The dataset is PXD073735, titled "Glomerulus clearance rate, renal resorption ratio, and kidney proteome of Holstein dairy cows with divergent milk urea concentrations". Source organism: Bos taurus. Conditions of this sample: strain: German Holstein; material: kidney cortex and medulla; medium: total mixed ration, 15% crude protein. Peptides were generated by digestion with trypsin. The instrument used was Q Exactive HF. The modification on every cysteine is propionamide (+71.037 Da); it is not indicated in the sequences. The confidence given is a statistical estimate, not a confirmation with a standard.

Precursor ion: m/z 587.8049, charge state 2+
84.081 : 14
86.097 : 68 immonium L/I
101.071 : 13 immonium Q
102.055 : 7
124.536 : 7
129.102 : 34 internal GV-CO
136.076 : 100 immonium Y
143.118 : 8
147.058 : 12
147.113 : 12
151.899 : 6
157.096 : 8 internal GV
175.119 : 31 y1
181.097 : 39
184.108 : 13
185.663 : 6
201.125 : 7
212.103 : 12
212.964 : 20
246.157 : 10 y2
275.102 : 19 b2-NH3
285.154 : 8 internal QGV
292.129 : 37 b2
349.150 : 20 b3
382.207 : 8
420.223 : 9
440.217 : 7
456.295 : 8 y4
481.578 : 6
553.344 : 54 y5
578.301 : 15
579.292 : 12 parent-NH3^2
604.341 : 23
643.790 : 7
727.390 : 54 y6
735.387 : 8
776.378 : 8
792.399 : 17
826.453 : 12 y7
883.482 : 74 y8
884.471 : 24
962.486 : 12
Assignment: YQGVCPPLAR
Certainty: 99%
Molecular formula: C52H83N15O14S; Intensity explained: 65%; Protein: Angiotensin-converting enzyme (ACE, P12820); Protein's organism: Bos taurus; Measured neutral mass: 1173.595 Da